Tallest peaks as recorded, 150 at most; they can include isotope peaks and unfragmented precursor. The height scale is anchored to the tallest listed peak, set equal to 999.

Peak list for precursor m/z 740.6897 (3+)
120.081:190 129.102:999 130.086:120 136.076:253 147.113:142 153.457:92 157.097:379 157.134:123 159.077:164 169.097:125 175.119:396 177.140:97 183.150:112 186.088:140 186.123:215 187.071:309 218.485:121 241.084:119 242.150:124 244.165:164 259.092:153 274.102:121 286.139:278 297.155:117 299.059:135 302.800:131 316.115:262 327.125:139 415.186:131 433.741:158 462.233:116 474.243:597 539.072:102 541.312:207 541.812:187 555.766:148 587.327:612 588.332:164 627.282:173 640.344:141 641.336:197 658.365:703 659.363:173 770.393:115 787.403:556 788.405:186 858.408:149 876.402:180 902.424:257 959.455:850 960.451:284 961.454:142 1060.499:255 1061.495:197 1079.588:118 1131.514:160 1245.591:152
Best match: VGEEFGKEVNATGDEAINNAR
Probability correct: 99%
Formula: C92H146N28O36 | Calculated monoisotopic mass: 2219.0455 Da | Mass error: +0.8 ppm | Cleavages seen: 13 of 20 | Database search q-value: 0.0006 | Order taken from the database: V1-G2, F5-E8, N10-A11, N18-A20
Annotation:
120.081  imm. F
129.102  a2
157.097  b2
159.077  int(TG)
175.119  y1
186.088  int(NA)
186.123  int(GK)
187.071  int(GE)
241.084  int(EE-H2O)
259.092  int(EE)
274.102  int(TGD)
286.139  b3
316.115  int(GEE)
415.186  b4
462.233  int(EFGK)
474.243  y4
587.327  y5
588.332  y5 iso1
641.336  y6-NH3
658.365  y6
659.363  y6 iso1
787.403  y7
788.405  y7 iso1
858.408  b8-H2O
876.402  b8
902.424  y8
959.455  y9
960.451  y9 iso1
961.454  y9 iso2
1060.499  y10
1061.495  y10 iso1
1245.591  y12

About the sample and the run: Sample details: material: conidial surface peptides (trypsin shaving); medium: potato dextrose agar. The digest was prepared with trypsin. Acquired on Q Exactive HF.